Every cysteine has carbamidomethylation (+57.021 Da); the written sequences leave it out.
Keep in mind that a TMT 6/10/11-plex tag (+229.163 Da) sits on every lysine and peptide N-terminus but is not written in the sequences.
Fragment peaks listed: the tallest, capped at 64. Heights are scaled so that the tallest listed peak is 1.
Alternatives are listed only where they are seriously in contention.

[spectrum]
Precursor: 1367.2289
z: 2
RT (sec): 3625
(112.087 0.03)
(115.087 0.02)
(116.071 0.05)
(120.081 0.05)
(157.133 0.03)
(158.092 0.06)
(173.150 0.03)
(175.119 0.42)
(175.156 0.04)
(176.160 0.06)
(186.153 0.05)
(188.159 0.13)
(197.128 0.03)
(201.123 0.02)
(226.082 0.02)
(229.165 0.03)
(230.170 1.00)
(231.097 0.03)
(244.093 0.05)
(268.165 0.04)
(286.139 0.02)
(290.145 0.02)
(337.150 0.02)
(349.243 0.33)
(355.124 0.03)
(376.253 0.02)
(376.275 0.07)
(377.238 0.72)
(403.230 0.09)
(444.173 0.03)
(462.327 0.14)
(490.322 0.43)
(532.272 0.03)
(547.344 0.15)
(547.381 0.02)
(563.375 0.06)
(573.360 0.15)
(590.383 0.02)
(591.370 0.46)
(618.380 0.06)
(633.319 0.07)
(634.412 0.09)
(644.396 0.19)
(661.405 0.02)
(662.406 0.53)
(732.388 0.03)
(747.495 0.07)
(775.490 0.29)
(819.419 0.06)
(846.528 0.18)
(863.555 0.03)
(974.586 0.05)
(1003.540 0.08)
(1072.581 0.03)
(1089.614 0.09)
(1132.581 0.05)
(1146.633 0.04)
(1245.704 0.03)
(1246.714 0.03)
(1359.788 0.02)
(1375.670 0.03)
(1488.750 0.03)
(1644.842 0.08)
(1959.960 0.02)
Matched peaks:
ion	m/z
y1 +R	175.119
y2 +D	290.145
y3 +L	403.230
y4 +E	532.272
y5 +T	633.319
y6 +V	732.388
y7 +S	819.419
y9 +AL	1003.540
y10 +E	1132.581
y12 +NE	1375.670
y13 +I	1488.750
y15 +GV	1644.842
b1 +F	377.238
b2 +L	490.322
b3 +T	591.370
b4 +A	662.406
b5 +L	775.490
b6 +A	846.528
b7 +Q	974.586
b8 +D	1089.614
b9 +G	1146.633
b10 +V	1245.704
y1-NH3	158.092
b3-H2O	573.360
b4-H2O	644.396
b8-NH3	1072.581
a1	349.243
a2	462.327
a3	563.375
a4	634.412
a5	747.495
internal-LS	201.123
internal-TE	231.097
internal-QD	244.093
internal-NEEA	444.173
imm(R-NH3)	112.087
imm(F)	120.081
intact tag	230.170
b10 13C	1246.714
Putative IDs:
  FLTALAQDGVINEEALSVTELDR - very strong
Chemical formula: C117[13C]4H198N29[15N]O41; Theoretical neutral mass: 2732.4435 Da; Precursor mass error: -0.1 ppm; Share of listed intensity explained: 86%; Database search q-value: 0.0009; Neutral mass: 2732.443 Da; Residues whose order the peaks leave open: N12-E13, A15-L16

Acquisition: Sample organism: Mus musculus. Sample details: strain: C57BL/6 background; material: tibialis anterior muscle; health: mixed: healthy and Duchenne muscular dystrophy models; time: 16 weeks of age; multiplexed genotypes: wild type, mdx, mdx52 (3 mice each); fraction: IEF fraction 07. The proteins underwent trypsin digestion. Acquired on Q Exactive with HCD.